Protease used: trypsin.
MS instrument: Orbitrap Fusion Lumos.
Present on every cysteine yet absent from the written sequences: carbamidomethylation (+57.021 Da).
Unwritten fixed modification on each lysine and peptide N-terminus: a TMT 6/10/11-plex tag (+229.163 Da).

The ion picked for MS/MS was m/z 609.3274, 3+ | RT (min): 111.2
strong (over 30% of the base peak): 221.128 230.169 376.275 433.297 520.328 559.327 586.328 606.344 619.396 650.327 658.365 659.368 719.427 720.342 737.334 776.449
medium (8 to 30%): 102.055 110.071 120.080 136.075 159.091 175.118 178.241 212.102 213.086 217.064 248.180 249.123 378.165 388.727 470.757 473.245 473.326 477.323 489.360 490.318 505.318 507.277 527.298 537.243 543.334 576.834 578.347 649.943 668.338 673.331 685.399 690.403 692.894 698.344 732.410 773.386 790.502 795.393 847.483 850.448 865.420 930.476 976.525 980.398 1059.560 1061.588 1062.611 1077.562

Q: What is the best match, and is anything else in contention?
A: YNVLGAETVISQM[Oxidation]R - 0.99

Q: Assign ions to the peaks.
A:
175.118 → y(1)
537.243 → y(4)
650.327 → y(5)
850.448 → y(7)
507.277 → b(2)
606.344 → b(3)
719.427 → b(4)
776.449 → b(5)
847.483 → b(6)
976.525 → b(7)
473.245 → y(4)-CH4SO
586.328 → y(5)-CH4SO
685.399 → y(6)-CH4SO
1059.560 → b(8)-H2O
578.347 → a(3)
102.055 → imm(E)
136.075 → imm(Y)
230.169 → whole tag